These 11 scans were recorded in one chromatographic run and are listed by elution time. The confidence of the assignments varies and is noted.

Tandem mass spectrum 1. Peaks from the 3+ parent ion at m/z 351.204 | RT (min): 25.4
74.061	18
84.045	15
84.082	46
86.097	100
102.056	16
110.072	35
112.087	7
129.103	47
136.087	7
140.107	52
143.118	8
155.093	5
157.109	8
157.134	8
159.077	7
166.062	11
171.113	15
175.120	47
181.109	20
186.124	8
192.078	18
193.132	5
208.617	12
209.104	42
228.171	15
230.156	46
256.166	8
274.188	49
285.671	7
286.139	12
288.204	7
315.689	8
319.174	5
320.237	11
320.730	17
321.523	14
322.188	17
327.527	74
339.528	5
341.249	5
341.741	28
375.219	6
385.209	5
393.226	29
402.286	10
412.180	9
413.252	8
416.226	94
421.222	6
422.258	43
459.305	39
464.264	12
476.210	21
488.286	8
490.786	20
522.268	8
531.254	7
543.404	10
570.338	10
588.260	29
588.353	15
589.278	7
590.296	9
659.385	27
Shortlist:
1. AHK[+56.0262]AEGKVR (90%)
Modifications: propionylation on K3
Intensity explained: 49%
Cleavages seen: 8 of 8
Order not shown by the fragments: none
Matched peaks: 175.120 (y1 +R); 274.188 (y2 +V); 402.286 (y3 +K); 459.305 (y4 +G); 230.156 (y4 2+); 588.353 (y5 +E); 659.385 (y6 +A); 422.258 (y7 2+ +K[+56.0262]); 490.786 (y8 2+ +H); 327.527 (y8 3+); 209.104 (b2 +AH); 393.226 (b3 +K[+56.0262]); 464.264 (b4 +A); 157.109 (y1-H2O); 193.132 (y3-NH3 2+); 570.338 (y5-H2O); 285.671 (y5-H2O 2+); 413.252 (y7-H2O 2+); 375.219 (b3-H2O); 181.109 (a2); 385.209 (internal K[+56.0262]AE); 522.268 (internal HK[+56.0262]AE); 84.045 (Imm-E-H2O); 84.082 (Imm-K-NH3); 102.056 (Imm-E); 110.072 (Imm-H); 112.087 (Imm-R-NH3)

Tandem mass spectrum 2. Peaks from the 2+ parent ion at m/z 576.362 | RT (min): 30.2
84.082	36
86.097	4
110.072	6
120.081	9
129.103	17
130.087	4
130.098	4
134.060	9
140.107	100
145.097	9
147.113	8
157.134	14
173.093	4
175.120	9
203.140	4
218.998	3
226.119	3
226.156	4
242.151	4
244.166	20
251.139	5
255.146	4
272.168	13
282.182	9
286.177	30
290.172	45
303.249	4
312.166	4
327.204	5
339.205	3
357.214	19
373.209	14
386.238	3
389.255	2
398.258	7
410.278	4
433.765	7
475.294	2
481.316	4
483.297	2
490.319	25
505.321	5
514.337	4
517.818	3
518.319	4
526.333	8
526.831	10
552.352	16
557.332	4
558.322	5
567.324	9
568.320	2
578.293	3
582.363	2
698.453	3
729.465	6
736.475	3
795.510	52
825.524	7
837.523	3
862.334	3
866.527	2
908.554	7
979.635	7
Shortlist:
1. TAK[+56.0262]PK[+56.0262]KAAPK (75%)
2. TAK[+56.0262]PKK[+56.0262]AAPK (15%)
Matched peaks (top candidate): 147.113 (y1 +K); 244.166 (y2 +P); 386.238 (y4 +AA); 514.337 (y5 +K); 698.453 (y6 +K[+56.0262]); 795.510 (y7 +P); 398.258 (y7 2+); 979.635 (y8 +K[+56.0262]); 490.319 (y8 2+); 173.093 (b2 +TA); 357.214 (b3 +K[+56.0262]); 837.523 (b7); 908.554 (b8 +A); 129.103 (y1-H2O); 130.087 (y1-NH3); 226.156 (y2-H2O); 339.205 (b3-H2O); 145.097 (a2); 410.278 (internal PK[+56.0262]K); 481.316 (internal PK[+56.0262]KA); 552.352 (internal PK[+56.0262]KAA); 84.082 (Imm-K-NH3)

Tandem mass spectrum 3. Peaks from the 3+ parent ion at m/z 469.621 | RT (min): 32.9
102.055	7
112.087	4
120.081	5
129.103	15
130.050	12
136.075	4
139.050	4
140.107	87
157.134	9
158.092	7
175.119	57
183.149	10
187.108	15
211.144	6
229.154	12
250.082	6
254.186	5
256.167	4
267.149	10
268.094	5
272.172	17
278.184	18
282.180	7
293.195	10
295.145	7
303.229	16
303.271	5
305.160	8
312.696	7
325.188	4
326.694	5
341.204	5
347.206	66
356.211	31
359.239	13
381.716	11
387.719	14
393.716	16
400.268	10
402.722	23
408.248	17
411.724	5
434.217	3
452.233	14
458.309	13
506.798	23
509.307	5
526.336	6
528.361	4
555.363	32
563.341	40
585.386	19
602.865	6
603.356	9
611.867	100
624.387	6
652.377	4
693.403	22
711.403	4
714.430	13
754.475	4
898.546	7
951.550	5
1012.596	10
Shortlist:
1. K[+56.0262]PLNK[+56.0262]EGKKPR (85%)
2. [+56.0262]-KPLNK[+56.0262]EGKKPR (5%)
Modifications: propionylation on K1 and propionylation on K5
Intensity explained: 42%
Cleavages seen: 10 of 10
Order not shown by the fragments: none
Matched peaks (top candidate): 175.119 (y1 +R); 272.172 (y2 +P); 400.268 (y3 +K); 528.361 (y4 +K); 585.386 (y5 +G); 293.195 (y5 2+); 714.430 (y6 +E); 898.546 (y7 +K[+56.0262]); 1012.596 (y8 +N); 506.798 (y8 2+); 563.341 (y9 2+ +L); 611.867 (y10 2+ +P); 408.248 (y10 3+); 282.180 (b2 +K[+56.0262]P); 509.307 (b4 +LN); 158.092 (y1-NH3); 256.167 (y4-NH3 2+); 602.865 (y10-H2O 2+); 603.356 (y10-NH3 2+); 157.134 (a1); 254.186 (a2); 325.188 (internal PLN); 102.055 (Imm-E); 112.087 (Imm-R-NH3)

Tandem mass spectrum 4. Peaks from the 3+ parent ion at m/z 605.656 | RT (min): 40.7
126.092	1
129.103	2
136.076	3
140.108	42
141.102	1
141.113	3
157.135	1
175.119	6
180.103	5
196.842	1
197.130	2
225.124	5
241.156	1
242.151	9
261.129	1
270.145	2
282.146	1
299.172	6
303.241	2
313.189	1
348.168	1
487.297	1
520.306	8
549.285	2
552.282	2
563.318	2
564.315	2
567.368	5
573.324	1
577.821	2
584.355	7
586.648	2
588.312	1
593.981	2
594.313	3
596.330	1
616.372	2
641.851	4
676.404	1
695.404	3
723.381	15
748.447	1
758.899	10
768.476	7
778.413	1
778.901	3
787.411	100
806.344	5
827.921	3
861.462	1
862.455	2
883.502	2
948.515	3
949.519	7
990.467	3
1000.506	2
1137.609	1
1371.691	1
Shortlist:
1. GK[+56.0262]GAYQDRDK[+56.0262]PAQIR (90%)
Modifications: propionylation on K2 and propionylation on K10
Intensity explained: 61%
Cleavages seen: 12 of 14
Order not shown by the fragments: A12-I14
Matched peaks: 175.119 (y1 +R); 487.297 (y4 +AQI); 584.355 (y5 +P); 768.476 (y6 +K[+56.0262]); 883.502 (y7 +D); 520.306 (y8 2+ +R); 577.821 (y9 2+ +D); 641.851 (y10 2+ +Q); 723.381 (y11 2+ +Y); 758.899 (y12 2+ +A); 787.411 (y13 2+ +G); 586.648 (y14 3+ +K[+56.0262]); 242.151 (b2 +GK[+56.0262]); 299.172 (b3 +G); 1137.609 (y9-NH3); 778.413 (y13-H2O 2+); 778.901 (y13-NH3 2+); 225.124 (b2-NH3); 282.146 (b3-NH3); 313.189 (internal K[+56.0262]GA); 136.076 (Imm-Y)

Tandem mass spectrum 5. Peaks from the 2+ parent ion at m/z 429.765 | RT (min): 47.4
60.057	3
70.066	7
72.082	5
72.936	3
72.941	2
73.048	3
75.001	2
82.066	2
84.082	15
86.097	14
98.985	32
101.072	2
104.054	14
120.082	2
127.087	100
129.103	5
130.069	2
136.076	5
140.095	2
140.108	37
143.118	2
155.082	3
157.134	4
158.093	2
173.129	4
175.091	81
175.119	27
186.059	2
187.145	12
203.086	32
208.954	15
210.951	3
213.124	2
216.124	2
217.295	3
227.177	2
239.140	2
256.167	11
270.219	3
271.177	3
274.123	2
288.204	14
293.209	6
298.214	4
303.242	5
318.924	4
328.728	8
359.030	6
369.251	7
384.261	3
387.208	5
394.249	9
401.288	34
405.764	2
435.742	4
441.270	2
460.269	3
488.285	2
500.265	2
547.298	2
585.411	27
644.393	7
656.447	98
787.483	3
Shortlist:
1. AMAK[+56.0262]LLR (90%)
Modifications: propionylation on K4
Intensity explained: 56%
Cleavages seen: 6 of 6
Order not shown by the fragments: none
Matched peaks: 175.119 (y1 +R); 288.204 (y2 +L); 401.288 (y3 +L); 585.411 (y4 +K[+56.0262]); 293.209 (y4 2+); 656.447 (y5 +A); 328.728 (y5 2+); 787.483 (y6 +M); 394.249 (y6 2+); 203.086 (b2 +AM); 274.123 (b3 +A); 158.093 (y1-NH3); 271.177 (y2-NH3); 384.261 (y3-NH3); 175.091 (a2); 227.177 (internal LL); 256.167 (internal AK[+56.0262]); 270.219 (internal K[+56.0262]L-CO); 298.214 (internal K[+56.0262]L); 369.251 (internal AK[+56.0262]L); 387.208 (internal MAK[+56.0262]); 86.097 (Imm-L/I); 104.054 (Imm-M)

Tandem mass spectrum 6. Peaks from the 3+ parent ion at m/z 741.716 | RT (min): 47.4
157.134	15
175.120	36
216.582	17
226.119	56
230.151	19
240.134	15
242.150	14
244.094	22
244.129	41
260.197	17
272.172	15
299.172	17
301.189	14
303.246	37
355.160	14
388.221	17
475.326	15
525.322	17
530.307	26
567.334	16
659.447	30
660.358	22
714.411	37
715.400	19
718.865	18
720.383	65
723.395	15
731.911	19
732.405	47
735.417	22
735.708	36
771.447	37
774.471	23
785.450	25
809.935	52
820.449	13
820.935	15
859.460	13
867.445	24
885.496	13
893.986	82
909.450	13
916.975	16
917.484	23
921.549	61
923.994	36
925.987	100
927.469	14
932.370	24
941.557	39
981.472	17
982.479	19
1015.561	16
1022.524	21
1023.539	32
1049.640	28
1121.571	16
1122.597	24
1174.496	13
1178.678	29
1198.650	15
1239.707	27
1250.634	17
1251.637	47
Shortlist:
1. SSSILDHREGSGPIAFAHK[+56.0262]R isolated at M+2 (40%)
Matched peaks: 175.120 (y1 +R); 567.334 (y4 +AHK[+56.0262]); 714.411 (y5 +F); 785.450 (y6 +A); 809.935 (y14 2+); 867.445 (y15 2+ +D); 923.994 (y16 2+ +L); 718.865 (b14 2+); 1122.597 (y10-NH3); 732.405 (y13-H2O 2+); 244.094 (b3-H2O)

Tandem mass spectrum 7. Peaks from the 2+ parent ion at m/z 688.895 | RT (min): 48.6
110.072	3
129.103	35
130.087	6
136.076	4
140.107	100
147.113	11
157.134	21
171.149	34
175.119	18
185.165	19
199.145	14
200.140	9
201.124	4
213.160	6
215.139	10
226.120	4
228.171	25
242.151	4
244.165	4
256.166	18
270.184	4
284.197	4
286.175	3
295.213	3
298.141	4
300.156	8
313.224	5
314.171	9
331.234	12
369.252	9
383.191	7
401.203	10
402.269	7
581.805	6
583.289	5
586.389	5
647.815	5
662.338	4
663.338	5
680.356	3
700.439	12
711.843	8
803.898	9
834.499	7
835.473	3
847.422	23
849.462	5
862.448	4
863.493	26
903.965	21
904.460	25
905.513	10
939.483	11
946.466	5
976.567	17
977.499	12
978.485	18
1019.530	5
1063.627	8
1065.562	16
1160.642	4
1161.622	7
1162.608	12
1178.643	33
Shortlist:
1. VVDSLYNK[+56.0262]AK[+56.0262]K (90%)
Modifications: propionylation on K8 and propionylation on K10
Intensity explained: 35%
Cleavages seen: 9 of 10
Order not shown by the fragments: none
Matched peaks: 147.113 (y1 +K); 331.234 (y2 +K[+56.0262]); 402.269 (y3 +A); 586.389 (y4 +K[+56.0262]); 700.439 (y5 +N); 863.493 (y6 +Y); 976.567 (y7 +L); 1063.627 (y8 +S); 1178.643 (y9 +D); 199.145 (b2 +VV); 314.171 (b3 +D); 401.203 (b4 +S); 129.103 (y1-H2O); 130.087 (y1-NH3); 313.224 (y2-H2O); 1160.642 (y9-H2O); 1161.622 (y9-NH3); 383.191 (b4-H2O); 171.149 (a2); 286.175 (a3); 136.076 (Imm-Y)

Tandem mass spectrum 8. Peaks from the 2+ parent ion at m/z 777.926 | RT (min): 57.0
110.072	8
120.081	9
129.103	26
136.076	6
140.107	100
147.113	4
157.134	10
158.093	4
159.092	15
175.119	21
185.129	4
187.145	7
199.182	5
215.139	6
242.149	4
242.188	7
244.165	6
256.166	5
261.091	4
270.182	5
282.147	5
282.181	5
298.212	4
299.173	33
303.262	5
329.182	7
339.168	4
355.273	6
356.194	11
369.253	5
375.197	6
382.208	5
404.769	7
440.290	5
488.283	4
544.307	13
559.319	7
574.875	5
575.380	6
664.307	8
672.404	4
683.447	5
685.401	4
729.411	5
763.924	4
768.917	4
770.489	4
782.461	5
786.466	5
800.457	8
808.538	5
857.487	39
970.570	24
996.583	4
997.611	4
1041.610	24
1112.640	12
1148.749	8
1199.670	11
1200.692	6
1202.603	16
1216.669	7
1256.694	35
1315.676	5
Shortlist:
1. NK[+56.0262]GSAALGGALALAER (90%)
Modifications: propionylation on K2
Intensity explained: 43%
Cleavages seen: 12 of 15
Order not shown by the fragments: N1-K2, G9-A10, A14-E15
Matched peaks: 175.119 (y1 +R); 375.197 (y3 +AE); 488.283 (y4 +L); 559.319 (y5 +A); 672.404 (y6 +L); 800.457 (y8 +GA); 857.487 (y9 +G); 970.570 (y10 +L); 1041.610 (y11 +A); 1112.640 (y12 +A); 1199.670 (y13 +S); 1256.694 (y14 +G); 299.173 (b2 +NK[+56.0262]); 356.194 (b3 +G); 158.093 (y1-NH3); 782.461 (y8-H2O); 282.147 (b2-NH3); 339.168 (b3-NH3); 768.917 (p-H2O 2+); 242.149 (internal ALG); 256.166 (internal AAL); 298.212 (internal LAL); 329.182 (internal K[+56.0262]GS)

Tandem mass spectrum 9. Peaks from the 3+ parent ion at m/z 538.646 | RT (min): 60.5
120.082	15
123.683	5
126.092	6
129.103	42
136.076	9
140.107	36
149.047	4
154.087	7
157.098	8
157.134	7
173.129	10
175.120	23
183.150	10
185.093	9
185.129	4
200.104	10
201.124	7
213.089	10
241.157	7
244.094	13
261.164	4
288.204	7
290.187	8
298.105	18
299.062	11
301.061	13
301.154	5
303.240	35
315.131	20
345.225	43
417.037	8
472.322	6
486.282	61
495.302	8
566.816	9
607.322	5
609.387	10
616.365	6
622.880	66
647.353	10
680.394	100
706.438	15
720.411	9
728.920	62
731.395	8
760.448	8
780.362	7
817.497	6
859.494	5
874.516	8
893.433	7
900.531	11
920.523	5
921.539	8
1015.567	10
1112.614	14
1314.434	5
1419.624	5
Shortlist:
1. GVPDAK[+56.0262]IRIFDLGR isolated at M+1 (90%)
Modifications: propionylation on K6
Intensity explained: 52%
Cleavages seen: 8 of 13
Order not shown by the fragments: G1-V2, A5-K6, I7-R8, F10-D11, L12-G13
Matched peaks: 175.120 (y1 +R); 345.225 (y3 +LG); 607.322 (y5 +FD); 720.411 (y6 +I); 495.302 (y8 2+ +IR); 622.880 (y10 2+ +AK[+56.0262]); 680.394 (y11 2+ +D); 728.920 (y12 2+ +P); 486.282 (y12 3+); 157.098 (b2 +GV); 129.103 (a2); 185.093 (internal PD-CO); 213.089 (internal PD); 120.082 (Imm-F)

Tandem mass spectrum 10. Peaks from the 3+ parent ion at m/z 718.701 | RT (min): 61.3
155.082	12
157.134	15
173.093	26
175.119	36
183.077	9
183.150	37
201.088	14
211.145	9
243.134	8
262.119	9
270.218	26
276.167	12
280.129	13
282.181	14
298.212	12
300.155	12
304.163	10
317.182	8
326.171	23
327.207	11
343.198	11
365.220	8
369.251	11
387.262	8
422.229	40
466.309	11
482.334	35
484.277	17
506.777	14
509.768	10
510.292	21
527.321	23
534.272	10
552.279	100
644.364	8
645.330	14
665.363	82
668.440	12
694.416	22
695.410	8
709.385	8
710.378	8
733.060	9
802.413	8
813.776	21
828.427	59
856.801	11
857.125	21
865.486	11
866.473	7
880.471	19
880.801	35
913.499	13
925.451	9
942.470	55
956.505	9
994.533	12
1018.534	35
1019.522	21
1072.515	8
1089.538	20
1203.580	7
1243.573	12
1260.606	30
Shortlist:
1. EAPIDK[+56.0262]K[+56.0262]GNFNYIEFTR (90%)
Modifications: propionylation on K6 and propionylation on K7
Intensity explained: 56%
Cleavages seen: 11 of 16
Order not shown by the fragments: E1-A2, P3-K6, E14-F15
Matched peaks: 175.119 (y1 +R); 276.167 (y2 +T); 552.279 (y4 +EF); 665.363 (y5 +I); 828.427 (y6 +Y); 942.470 (y7 +N); 1089.538 (y8 +F); 1203.580 (y9 +N); 1260.606 (y10 +G); 201.088 (b2 +EA); 710.378 (b6); 534.272 (y4-H2O); 925.451 (y7-NH3); 1072.515 (y8-NH3); 1243.573 (y10-NH3); 183.077 (b2-H2O); 280.129 (b3-H2O); 173.093 (a2); 183.150 (internal PI-CO); 211.145 (internal PI); 243.134 (internal IE); 262.119 (internal NF); 282.181 (internal API); 300.155 (internal DK[+56.0262]); 326.171 (internal PID); 369.251 (internal K[+56.0262]K[+56.0262]); 484.277 (internal DK[+56.0262]K[+56.0262]); 510.292 (internal PIDK[+56.0262]); 694.416 (internal PIDK[+56.0262]K[+56.0262])

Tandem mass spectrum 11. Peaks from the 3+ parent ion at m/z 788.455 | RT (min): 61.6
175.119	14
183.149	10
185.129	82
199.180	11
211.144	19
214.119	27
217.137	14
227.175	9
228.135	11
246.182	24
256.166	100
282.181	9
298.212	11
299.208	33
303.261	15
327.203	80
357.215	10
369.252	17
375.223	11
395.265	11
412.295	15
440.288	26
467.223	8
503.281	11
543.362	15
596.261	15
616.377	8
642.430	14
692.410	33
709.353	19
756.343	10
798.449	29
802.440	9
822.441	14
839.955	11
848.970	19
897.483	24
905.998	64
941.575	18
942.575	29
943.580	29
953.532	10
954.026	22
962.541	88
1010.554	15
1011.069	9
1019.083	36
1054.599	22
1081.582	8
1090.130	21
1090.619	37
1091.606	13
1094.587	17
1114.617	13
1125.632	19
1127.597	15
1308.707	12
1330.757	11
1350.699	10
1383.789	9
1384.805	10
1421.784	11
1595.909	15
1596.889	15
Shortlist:
1. IAAAILNTPDLRK[+56.0262]QWLQEVK (85%)
Modifications: propionylation on K13
Intensity explained: 69%
Cleavages seen: 15 of 19
Order not shown by the fragments: P9-D10, L11-R12, K13-Q14, V19-K20
Matched peaks: 246.182 (y2 +VK); 375.223 (y3 +E); 503.281 (y4 +Q); 616.377 (y5 +L); 802.440 (y6 +W); 1114.617 (y8 +K[+56.0262]Q); 1383.789 (y10 +LR); 692.410 (y10 2+); 1595.909 (y12 +PD); 798.449 (y12 2+); 848.970 (y13 2+ +T); 905.998 (y14 2+ +N); 962.541 (y15 2+ +L); 1019.083 (y16 2+ +I); 1054.599 (y17 2+ +A); 1090.130 (y18 2+ +A); 1125.632 (y19 2+ +A); 185.129 (b2 +IA); 256.166 (b3 +A); 327.203 (b4 +A); 440.288 (b5 +I); 357.215 (y3-H2O); 839.955 (y13-H2O 2+); 897.483 (y14-NH3 2+); 953.532 (y15-H2O 2+); 954.026 (y15-NH3 2+); 1010.554 (y16-NH3 2+); 1081.582 (y18-NH3 2+); 299.208 (a4); 412.295 (a5); 199.180 (internal IL-CO); 214.119 (internal AAA); 227.175 (internal IL); 228.135 (internal LN); 298.212 (internal AIL); 369.252 (internal AAIL)

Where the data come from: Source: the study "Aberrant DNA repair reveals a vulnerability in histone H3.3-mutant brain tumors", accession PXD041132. Biological source: Homo sapiens. Recorded for this sample: strain: U2OS; material: cells (histone gel bands from total extract). Enzymatic digestion was performed using trypsin. Measured on Q Exactive HF (HCD).